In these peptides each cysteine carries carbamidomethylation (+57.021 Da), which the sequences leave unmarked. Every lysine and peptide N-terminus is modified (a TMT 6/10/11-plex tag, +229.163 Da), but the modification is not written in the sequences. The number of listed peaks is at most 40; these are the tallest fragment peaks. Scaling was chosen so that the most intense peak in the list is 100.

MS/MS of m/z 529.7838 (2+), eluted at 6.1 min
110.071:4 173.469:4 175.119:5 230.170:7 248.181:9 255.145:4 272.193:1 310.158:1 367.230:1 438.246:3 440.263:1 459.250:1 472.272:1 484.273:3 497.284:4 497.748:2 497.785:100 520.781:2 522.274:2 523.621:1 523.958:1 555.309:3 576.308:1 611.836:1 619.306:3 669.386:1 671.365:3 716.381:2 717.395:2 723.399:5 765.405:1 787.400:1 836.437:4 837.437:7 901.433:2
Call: GQGM[Oxidation]PAPR
Est. probability: 90%
Other contenders: -
Matched intensity: 68% | Cleavages seen: 4 of 7 | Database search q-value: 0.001 | Taxon: Chaetomium thermophilum
Peak labels: {"175.119": "y1", "440.263": "y4", "472.272": "b3", "619.306": "b4", "787.400": "b6", "255.145": "y2-NH3", "555.309": "b4-CH4SO", "723.399": "b6-CH4SO", "497.785": "precursor-CH4SO^2", "520.781": "precursor-H2O^2", "230.170": "intact tag"}

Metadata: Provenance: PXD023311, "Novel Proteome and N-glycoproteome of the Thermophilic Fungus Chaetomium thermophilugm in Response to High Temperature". Origin (species): Thermochaetoides thermophila. Sample details: strain: CGMCC 3.17990; material: mycelium; medium: CCM medium; time: 3 days growth; temperature: 30, 50 and 55 °C mixed in one TMT set; fraction: 15. Enzymatic digestion was performed using trypsin. The mass spectrometer used was Q Exactive Plus, with HCD as the fragmentation method.